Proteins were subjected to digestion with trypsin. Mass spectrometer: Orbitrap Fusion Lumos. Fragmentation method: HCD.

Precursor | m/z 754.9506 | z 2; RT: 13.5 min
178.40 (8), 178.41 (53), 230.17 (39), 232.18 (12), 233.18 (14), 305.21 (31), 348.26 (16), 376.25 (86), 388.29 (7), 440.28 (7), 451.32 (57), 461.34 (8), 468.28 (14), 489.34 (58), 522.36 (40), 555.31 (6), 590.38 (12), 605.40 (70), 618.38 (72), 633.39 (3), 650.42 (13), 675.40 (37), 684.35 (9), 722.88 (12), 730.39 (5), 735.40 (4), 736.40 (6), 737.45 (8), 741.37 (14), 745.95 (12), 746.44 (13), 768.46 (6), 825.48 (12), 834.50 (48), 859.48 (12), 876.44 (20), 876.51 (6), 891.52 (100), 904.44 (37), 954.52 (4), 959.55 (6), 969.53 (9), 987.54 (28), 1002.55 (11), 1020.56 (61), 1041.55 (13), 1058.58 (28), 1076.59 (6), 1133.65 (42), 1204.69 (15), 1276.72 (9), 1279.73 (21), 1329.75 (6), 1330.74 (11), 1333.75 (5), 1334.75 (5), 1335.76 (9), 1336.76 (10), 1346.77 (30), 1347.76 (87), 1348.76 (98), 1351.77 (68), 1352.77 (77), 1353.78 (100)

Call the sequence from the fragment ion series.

From precursor m/z 754.9506 and charge 2+, the neutral mass comes to 1507.887 Da.

y series read C-terminus first; origin at water plus a proton (19.018):
y1 451.32: +432.30 = K(+304.21)
y2 522.36: +71.04 = A
y3 650.42: +128.06 = Q
y4 737.45: +87.03 = S
y5 834.50: +97.05 = P
y6 891.52: +57.02 = G
y7 1020.56: +129.04 = E
y8 1133.65: +113.09 = L/I
From the end of the y ladder to the whole peptide (MH+): 375.24 = A with the terminal +304.21

With a proton (1.007) as the starting point, the b ladder from the N-terminus reads:
b1 376.25: +375.24 = A with the terminal +304.21
b2 489.34: +113.09 = L/I
b3 618.38: +129.04 = E
b4 675.40: +57.02 = G
b6 859.48: +184.08 = tentatively P + S, order unknown
b7 987.54: +128.06 = Q
b8 1058.58: +71.04 = A
What is left from the last b ion to MH+ less water: 432.30 = K(+304.21)

The matching sequence is [TMTpro]-AIEGPSQAK[TMTpro], which has a calculated mass of 1507.886 Da. Note that the steps do not separate L from I.

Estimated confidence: firm
Identified fragments:
891.52,y6
376.25,b1
618.38,b3
1020.56,y7
489.34,b2
451.32,y1
834.50,y5
1133.65,y8
522.36,y2
675.40,b4
305.21,intact tag
987.54,b7
1058.58,b8
348.26,a1
1041.55,b8-NH3
650.42,y3
746.44,parent-NH3^2
590.38,a3
745.95,parent-H2O^2
859.48,b6
1002.55,y7-H2O
969.53,b7-H2O
461.34,a2
737.45,y4
959.55,a7
633.39,y3-NH3